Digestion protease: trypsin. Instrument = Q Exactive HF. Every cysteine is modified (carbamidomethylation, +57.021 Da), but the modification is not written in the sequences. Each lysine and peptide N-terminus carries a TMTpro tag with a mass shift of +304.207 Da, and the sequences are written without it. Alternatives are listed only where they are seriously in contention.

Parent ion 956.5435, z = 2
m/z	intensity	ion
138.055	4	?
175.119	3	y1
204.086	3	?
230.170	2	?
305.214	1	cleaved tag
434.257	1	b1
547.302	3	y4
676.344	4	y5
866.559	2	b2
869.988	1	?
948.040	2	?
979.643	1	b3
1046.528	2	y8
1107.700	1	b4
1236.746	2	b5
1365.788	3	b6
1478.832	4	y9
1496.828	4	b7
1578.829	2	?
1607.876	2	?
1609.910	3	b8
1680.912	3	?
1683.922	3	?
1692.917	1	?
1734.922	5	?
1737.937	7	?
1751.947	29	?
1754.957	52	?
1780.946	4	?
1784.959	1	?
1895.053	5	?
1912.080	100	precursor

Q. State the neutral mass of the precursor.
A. 1911.072 Da. Working: subtract the proton mass 1.00728 from the m/z, then multiply by 2.

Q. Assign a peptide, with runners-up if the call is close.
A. EKLQEEMLQR, firm, 99%